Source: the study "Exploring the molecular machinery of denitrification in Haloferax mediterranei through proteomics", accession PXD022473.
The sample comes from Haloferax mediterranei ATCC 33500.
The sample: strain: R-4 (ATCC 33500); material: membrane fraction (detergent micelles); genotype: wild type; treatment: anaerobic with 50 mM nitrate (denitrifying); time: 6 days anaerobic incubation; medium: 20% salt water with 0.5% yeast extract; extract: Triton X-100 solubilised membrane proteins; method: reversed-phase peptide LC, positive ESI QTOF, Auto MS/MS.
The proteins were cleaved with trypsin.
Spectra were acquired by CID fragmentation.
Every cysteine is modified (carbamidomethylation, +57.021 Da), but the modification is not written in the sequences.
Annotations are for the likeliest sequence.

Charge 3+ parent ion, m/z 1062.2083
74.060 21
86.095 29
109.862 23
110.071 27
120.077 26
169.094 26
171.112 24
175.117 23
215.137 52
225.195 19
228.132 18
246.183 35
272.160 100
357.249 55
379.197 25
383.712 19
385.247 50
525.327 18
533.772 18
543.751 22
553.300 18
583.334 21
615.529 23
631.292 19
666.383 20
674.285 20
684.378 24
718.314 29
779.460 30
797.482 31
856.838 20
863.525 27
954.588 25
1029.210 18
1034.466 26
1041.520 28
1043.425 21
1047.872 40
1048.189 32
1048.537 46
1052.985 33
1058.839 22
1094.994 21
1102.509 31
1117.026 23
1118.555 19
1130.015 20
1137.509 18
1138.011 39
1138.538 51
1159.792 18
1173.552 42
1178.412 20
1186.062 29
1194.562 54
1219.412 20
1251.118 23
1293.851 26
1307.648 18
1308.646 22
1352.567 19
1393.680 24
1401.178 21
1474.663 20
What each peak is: 74.06 [y1^2]; 86.10 [immonium L/I]; 215.14 [b2]; 228.13 [internal GIG]; 246.18 [y2]; 272.16 [b3]; 357.25 [a4]; 383.71 [y6^2]; 385.25 [b4]; 553.30 [b6-H2O]; 666.38 [b7-H2O]; 779.46 [b8-H2O]; 797.48 [b8]; 1052.99 [y17^2]; 1102.51 [y18^2]; 1138.01 [y19^2]; 1186.06 [y20-NH3^2]; 1194.56 [y20^2]; 1251.12 [y21^2]; 1307.65 [y22^2]; 1474.66 [y12]
Candidates, best first: {"TLGIGELIIAVNK[+43.0058]MDVVDYSEDKYNDVK": "30%", "TLGIGELIIAVNKMDVVDYSEDKYNDVK[+43.0058]": "10%", "something unlisted": "60%"}